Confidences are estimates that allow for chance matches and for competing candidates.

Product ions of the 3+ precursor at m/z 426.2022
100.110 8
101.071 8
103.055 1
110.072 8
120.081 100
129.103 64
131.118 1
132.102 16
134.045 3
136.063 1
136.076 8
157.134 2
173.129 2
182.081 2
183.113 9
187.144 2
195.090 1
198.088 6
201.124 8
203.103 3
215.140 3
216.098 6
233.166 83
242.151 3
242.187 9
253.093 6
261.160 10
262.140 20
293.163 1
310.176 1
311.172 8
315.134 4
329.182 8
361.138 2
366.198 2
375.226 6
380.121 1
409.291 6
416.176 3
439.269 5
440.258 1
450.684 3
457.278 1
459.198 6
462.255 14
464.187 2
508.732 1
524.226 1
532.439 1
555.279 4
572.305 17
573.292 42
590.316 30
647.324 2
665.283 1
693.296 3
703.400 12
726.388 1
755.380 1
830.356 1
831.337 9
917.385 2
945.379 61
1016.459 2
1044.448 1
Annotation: 110.072: imm. H | 132.102: y1 | 136.076: imm. Y | 215.140: y2-H2O | 253.093: b2 | 416.176: b7 2+ | 464.187: b8-H2O 2+ | 524.226: b4 | 572.305: y6-H2O | 573.292: y6-NH3 | 590.316: y6 | 831.337: b7 | 917.385: a8 | 945.379: b8 | 1016.459: a9 | 1044.448: b9
Best candidate: DHDRYSGNVTI
Conf.: confident
Also possible: -
Theoretical neutral mass: 1275.5844 Da
Share of listed intensity explained: 32%
Bond coverage: 7 of 10
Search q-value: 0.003
Residues whose order the peaks leave open: D1-H2, D3-R4, S6-G7

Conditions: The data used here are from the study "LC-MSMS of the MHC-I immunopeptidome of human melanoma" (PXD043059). Sample species: Homo sapiens. Experimental condition: extract: MHC class I immunoprecipitated peptides. Digestion protocol: none (no protease). Note that the instrument was orbitrap.